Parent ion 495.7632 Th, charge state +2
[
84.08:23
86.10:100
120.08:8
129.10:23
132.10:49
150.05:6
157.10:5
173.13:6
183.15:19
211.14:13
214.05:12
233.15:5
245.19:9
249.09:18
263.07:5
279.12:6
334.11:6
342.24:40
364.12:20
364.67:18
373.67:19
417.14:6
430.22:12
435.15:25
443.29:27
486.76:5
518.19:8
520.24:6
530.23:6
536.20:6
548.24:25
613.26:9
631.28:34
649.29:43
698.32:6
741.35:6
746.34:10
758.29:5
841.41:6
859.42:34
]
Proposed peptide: TM[Oxidation]DAITPLI (confidence 0.99)
Molecular formula: C43H75N9O15S; Monoisotopic mass: 989.5103 Da; Precursor mass error: +1.5 ppm; Intensity explained: 73%; Backbone bonds with an ion: 7 of 8; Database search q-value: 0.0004; Protein: Exportin-6 (XPO6, Q96QU8); Residues: 657-665; Neutral mass: 989.512 Da; Residues the ladder does not order: T1-M2
Fragment annotation: 86.10 -> imm. L/I, 132.10 -> y1, 183.15 -> internal PL-CO, 211.14 -> internal PL, 245.19 -> y2, 249.09 -> b2, 263.07 -> internal M[Oxidation]D, 334.11 -> internal M[Oxidation]DA, 342.24 -> y3, 364.12 -> b3, 417.14 -> b4-H2O, 435.15 -> b4, 443.29 -> y4, 486.76 -> precursor-H2O++, 520.24 -> a5, 530.23 -> b5-H2O, 548.24 -> b5, 631.28 -> b6-H2O, 649.29 -> b6, 746.34 -> b7, 841.41 -> b8-H2O, 859.42 -> b8

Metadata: Species sampled: Homo sapiens. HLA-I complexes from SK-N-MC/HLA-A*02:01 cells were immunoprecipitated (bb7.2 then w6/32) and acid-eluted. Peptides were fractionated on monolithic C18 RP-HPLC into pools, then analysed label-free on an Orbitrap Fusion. Experimental condition: run type: fraction series; strain: SK-N-MC expressing HLA-A*02:01; material: cells; health: Ewing sarcoma; treatment: interferon gamma; dose: 100 IU/mL; time: 24 h; extract: HLA class I peptides (bb7.2 immunoprecipitation); fraction: 7. Peptides analyzed as is, no protease digest. Run on Orbitrap Fusion, fragmented with HCD.